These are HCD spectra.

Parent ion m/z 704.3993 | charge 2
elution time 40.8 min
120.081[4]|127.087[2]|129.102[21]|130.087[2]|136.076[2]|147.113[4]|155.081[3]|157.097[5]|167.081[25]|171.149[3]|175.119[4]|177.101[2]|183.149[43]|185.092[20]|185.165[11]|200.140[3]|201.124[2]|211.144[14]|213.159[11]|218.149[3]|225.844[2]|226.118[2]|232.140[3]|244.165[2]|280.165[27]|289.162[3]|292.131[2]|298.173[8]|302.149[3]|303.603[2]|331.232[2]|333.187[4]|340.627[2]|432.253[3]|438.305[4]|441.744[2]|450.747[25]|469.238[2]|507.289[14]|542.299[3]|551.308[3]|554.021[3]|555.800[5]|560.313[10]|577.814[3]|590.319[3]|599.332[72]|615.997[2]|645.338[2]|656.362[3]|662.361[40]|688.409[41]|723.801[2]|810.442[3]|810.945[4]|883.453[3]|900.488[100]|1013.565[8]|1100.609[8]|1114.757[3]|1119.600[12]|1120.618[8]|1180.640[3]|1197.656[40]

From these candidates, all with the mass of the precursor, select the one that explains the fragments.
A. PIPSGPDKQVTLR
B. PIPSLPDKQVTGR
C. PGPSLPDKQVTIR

B, sequence PIPSLPDKQVTGR.

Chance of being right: 99%
Matched peaks: 157.097 [PS-CO internal], 167.081 [PS-H2O internal], 175.119 [y1], 183.149 [a2], 185.092 [PS internal], 201.124 [SL internal], 211.144 [b2], 232.140 [y2], 280.165 [IPS-H2O internal], 298.173 [IPS internal], 333.187 [y3], 432.253 [y4], 441.744 [y8-H2O++], 450.747 [y8++], 469.238 [PDKQ internal], 507.289 [y9++], 542.299 [y5-H2O], 560.313 [y5], 599.332 [y11++], 688.409 [y6], 883.453 [y8-NH3], 900.488 [y8], 1013.565 [y9], 1100.609 [y10], 1180.640 [y11-NH3], 1197.656 [y11]